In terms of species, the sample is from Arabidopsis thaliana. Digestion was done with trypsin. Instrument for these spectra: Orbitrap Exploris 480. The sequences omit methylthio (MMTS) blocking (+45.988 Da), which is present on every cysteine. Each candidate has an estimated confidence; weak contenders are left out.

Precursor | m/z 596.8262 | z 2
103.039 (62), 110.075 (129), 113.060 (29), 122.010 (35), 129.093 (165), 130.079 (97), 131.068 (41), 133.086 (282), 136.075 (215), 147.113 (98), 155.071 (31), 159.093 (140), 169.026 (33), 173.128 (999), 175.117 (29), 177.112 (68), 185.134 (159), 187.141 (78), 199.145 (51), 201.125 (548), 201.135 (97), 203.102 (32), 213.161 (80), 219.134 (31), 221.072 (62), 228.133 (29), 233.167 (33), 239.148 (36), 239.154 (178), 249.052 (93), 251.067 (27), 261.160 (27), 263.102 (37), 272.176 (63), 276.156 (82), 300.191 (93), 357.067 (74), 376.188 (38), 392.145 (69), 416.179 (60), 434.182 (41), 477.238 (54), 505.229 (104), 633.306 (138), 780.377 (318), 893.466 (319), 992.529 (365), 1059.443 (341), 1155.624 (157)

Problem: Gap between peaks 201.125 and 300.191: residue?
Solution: Subtraction gives 99.066, which matches the residue mass of valine (V) (99.068).

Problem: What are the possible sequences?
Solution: TVVLFDEIEK, probability 99%

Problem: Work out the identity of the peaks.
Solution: [(147.113, "y(1)"), (276.156, "y(2)"), (633.306, "y(5)"), (780.377, "y(6)"), (893.466, "y(7)"), (992.529, "y(8)"), (201.125, "b(2)"), (300.191, "b(3)"), (173.128, "a(2)"), (199.145, "int VV"), (213.161, "int VL"), (233.167, "int LF-CO"), (261.160, "int LF"), (263.102, "int FD"), (376.188, "int LFD"), (392.145, "int FDE"), (505.229, "int LFDE")]